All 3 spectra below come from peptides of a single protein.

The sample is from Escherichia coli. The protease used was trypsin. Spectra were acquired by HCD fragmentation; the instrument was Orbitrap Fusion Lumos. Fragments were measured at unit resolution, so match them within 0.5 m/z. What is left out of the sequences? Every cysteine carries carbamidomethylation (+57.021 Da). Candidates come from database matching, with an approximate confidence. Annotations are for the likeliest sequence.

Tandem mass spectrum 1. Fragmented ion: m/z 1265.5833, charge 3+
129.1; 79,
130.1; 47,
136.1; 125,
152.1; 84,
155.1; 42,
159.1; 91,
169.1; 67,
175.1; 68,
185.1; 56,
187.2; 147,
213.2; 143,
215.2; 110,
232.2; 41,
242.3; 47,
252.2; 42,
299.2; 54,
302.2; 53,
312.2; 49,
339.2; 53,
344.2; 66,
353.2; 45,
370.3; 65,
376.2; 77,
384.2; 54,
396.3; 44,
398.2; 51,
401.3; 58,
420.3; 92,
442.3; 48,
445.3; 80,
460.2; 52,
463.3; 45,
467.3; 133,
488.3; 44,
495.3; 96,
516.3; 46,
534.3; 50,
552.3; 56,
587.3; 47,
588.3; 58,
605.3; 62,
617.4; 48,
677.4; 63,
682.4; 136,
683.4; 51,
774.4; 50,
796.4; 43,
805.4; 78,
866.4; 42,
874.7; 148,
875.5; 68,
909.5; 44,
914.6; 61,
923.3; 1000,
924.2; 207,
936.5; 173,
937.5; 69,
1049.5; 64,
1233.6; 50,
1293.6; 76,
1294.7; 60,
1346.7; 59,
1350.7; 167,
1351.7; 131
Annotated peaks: 136.1 Imm-Y, 159.1 Imm-W, 175.1 y1, 215.2 y2-NH3, 232.2 y2, 302.2 b2, 339.2 y6++, 420.3 y4, 442.3 b4-H2O, 460.2 b4, 588.3 b5, 617.4 b10++, 677.4 y6, 774.4 b6, 805.4 y7, 874.7 y17++, 923.3 y18++, 936.5 y8, 937.5 y8 13C, 1049.5 y9, 1233.6 b10, 1293.6 y11, 1294.7 y11 13C, 1346.7 b11, 1350.7 y12, 1351.7 y12 13C
Possible identities: {"WDGTKWTGWDIPDYSAAPPGSGVGPFIMQQEGMGR": 0.99}

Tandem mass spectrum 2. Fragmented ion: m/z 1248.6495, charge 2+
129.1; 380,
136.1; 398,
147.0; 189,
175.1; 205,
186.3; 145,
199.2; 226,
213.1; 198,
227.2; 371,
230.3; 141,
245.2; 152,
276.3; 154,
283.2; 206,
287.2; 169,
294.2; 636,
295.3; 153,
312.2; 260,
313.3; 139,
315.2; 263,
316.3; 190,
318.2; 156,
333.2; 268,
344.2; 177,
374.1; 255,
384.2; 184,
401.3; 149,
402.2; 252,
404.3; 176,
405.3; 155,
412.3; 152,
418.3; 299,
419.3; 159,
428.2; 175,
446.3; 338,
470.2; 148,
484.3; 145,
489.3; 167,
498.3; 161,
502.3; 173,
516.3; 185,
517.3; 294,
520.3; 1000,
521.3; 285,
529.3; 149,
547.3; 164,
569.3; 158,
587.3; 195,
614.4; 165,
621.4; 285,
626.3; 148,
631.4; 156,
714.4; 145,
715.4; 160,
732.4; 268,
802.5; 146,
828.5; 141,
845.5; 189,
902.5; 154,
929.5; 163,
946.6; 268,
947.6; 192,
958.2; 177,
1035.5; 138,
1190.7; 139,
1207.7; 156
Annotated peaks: 129.1 y1-H2O, 147.0 y1, 186.3 b2, 276.3 y2-H2O, 294.2 y2, 315.2 b3-H2O, 333.2 b3, 418.3 a4, 428.2 b4-H2O, 446.3 b4, 489.3 a5, 502.3 y4-H2O, 517.3 b5, 520.3 y4, 521.3 y4 13C, 614.4 b6-NH3, 621.4 y5, 631.4 b6, 714.4 b7-H2O, 715.4 b7-NH3, 732.4 b7, 828.5 b8-NH3, 845.5 b8, 929.5 b9-NH3, 946.6 b9, 947.6 b9 13C, 1035.5 y9, 1190.7 b11, 1207.7 y11
Possible identities: {"KGFIANTLTPFVGDANTQTPEFK": 0.90}

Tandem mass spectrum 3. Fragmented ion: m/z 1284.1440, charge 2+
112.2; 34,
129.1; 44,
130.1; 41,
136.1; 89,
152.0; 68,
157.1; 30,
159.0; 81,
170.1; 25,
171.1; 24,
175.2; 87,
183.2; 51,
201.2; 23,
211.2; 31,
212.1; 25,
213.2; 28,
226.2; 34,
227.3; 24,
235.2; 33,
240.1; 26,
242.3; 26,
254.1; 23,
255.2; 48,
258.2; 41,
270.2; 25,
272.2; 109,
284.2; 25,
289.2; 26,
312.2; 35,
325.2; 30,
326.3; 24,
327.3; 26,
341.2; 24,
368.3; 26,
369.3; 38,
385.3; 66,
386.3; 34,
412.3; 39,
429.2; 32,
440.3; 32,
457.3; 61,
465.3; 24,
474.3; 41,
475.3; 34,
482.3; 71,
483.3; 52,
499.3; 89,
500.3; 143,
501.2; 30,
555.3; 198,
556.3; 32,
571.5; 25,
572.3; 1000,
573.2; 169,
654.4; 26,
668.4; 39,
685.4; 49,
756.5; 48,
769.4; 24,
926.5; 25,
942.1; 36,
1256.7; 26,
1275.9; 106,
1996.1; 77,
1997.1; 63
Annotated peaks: 129.1 a1, 136.1 y2-H2O++, 157.1 y1-H2O, 159.0 Imm-W, 175.2 y1, 254.1 b2-H2O, 255.2 b2-NH3, 272.2 b2, 289.2 y2, 368.3 b3-H2O, 369.3 b3-NH3, 385.3 y3-NH3, 386.3 b3, 429.2 a4, 440.3 b4-NH3, 457.3 b4, 482.3 y4-NH3, 499.3 y4, 555.3 b5-NH3, 556.3 b5-NH3 13C, 572.3 b5, 573.2 b5 13C, 668.4 y5-NH3, 685.4 y5, 756.5 y6, 926.5 b9, 1256.7 y10, 1275.9 p-NH3++, 1996.1 y18, 1997.1 y18 13C
Possible identities: {"RDNADPSGLGNTLGWAWAWPLNR": 0.90}

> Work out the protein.
Formate dehydrogenase-O major subunit (fdoG, P32176).

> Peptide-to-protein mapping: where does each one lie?
RDNADPSGLGNTLGWAWAWPLNR (754-776), WDGTKWTGWDIPDYSAAPPGSGVGPFIMQQEGMGR (801-835), KGFIANTLTPFVGDANTQTPEFK (985-1007).

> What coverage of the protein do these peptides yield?
The covered part amounts to 81 of 1016 residues (8%).